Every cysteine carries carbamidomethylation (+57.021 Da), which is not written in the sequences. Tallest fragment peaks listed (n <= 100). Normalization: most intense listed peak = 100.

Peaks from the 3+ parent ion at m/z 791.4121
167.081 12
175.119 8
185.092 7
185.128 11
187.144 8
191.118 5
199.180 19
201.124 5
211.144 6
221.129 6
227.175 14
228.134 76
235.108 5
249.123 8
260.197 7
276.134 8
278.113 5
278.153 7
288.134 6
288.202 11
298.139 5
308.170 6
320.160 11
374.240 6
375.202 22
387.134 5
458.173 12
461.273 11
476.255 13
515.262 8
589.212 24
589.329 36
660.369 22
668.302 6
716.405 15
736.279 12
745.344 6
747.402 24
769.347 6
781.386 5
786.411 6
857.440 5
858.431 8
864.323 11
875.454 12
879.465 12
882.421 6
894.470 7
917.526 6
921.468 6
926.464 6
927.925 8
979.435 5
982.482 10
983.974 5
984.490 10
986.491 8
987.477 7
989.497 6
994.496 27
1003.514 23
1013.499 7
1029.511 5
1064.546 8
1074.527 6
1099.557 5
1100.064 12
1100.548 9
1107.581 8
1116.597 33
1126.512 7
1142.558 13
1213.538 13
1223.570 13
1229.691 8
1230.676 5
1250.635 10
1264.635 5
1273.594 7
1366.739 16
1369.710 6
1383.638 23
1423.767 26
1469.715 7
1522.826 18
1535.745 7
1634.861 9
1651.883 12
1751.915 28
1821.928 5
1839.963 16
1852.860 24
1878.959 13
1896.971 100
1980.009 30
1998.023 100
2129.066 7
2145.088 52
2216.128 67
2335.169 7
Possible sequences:
1) (carb)-IAFTGSTEVGHIIQQSAGASNLK, probability 0.85
Modifications: carbamylation on the N-terminus; Bond coverage: 19 of 22; Protein: Aldehyde dehydrogenase domain-containing protein (NEMVEDRAFT_v1g179476, A7RLS5); Residues: 264-286; Observed mass: 2371.214 Da; Stretches of unproven order: S6-T7, G18-A19, L22-K23
Fragment matches:
int. II-CO 199.180
int. FT-CO 221.129
int. II 227.175
b2 228.134
int. FT 249.123
y2 260.197
int. GHI 308.170
int. AFT 320.160
y3 374.240
b3 375.202
y4 461.273
b4 476.255
b5-H2O 515.262
y6 589.329
y7 660.369
y8 747.402
y9-H2O 857.440
y9-NH3 858.431
y9 875.454
y10-NH3 986.491
y10 1003.514
y21-NH3^2 1064.546
y11-NH3 1099.557
y22-NH3^2 1100.064
y11 1116.597
y12 1229.691
y13 1366.739
b13 1369.710
y14 1423.767
y15 1522.826
y16-NH3 1634.861
y16 1651.883
y18-H2O 1821.928
y18 1839.963
y19-H2O 1878.959
y19 1896.971
y20-H2O 1980.009
y20 1998.023
y21 2145.088
y22 2216.128

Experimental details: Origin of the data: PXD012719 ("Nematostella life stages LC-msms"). Sample: Nematostella vectensis. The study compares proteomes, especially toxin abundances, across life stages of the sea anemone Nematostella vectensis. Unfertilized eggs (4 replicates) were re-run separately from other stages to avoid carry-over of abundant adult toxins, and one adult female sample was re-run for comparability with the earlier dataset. The proteins underwent trypsin digestion. MS used: Q Exactive. Fragment peaks have been charge-reduced to 1+ wherever their charge could be determined.